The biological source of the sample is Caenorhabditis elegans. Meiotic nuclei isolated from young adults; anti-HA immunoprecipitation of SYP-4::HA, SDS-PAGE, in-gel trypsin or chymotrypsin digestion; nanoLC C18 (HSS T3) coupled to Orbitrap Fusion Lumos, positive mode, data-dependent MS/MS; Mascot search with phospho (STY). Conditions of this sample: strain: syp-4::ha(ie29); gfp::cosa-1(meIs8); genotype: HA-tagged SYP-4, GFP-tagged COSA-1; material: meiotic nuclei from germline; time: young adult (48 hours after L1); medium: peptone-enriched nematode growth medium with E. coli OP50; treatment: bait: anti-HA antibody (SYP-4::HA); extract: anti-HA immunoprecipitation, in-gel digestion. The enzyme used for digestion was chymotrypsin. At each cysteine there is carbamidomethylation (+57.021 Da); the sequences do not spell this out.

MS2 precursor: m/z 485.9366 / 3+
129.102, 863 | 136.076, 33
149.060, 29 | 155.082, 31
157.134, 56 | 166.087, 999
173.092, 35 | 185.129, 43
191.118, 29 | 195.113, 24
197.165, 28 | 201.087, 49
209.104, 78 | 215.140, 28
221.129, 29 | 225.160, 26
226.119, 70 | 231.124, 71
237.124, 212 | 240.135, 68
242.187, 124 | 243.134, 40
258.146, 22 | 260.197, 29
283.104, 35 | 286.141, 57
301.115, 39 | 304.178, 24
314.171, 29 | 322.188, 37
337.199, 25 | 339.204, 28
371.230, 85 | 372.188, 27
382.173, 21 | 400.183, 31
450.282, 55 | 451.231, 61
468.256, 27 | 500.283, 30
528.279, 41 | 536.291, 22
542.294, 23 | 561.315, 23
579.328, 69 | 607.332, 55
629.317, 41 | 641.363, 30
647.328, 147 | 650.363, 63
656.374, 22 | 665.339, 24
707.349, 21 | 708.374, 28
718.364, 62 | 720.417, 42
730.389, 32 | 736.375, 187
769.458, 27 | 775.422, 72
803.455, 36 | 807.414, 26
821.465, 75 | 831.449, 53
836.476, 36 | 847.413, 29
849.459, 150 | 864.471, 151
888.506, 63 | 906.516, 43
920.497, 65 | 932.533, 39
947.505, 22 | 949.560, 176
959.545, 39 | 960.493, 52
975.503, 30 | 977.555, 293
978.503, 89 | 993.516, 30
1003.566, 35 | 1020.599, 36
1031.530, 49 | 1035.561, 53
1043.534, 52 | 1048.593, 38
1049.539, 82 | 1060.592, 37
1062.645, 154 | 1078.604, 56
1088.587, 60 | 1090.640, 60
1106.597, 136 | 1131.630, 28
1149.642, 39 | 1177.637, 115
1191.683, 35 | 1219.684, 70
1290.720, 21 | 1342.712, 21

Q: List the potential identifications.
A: IKEGNVKHAIEAF
Probability correct: 99%

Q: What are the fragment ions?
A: 166.087 is y1 | 225.160 is b2-NH3 | 237.124 is y2 | 242.187 is b2 | 283.104 is int. EGN-H2O | 301.115 is int. EGN | 314.171 is int. AIE | 322.188 is int. HAI | 337.199 is int. KHA | 371.230 is b3 | 400.183 is int. EGNV | 450.282 is int. KHAI | 451.231 is int. HAIE | 542.294 is b5 | 641.363 is b6 | 769.458 is b7 | 888.506 is b8-H2O | 906.516 is b8 | 949.560 is a9 | 959.545 is b9-H2O | 977.555 is b9 | 1062.645 is a10 | 1090.640 is b10 | 1191.683 is a11 | 1219.684 is b11 | 1290.720 is b12 | 1342.712 is y12

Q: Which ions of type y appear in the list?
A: y1, y2 and y12.

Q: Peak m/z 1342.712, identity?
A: m/z 1342.712, ion y12, the last 12 residues (KEGNVKHAIEAF), charge 1+.

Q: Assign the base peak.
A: The m/z 166.087 peak is y1, meaning the last residue (F), charge 1+.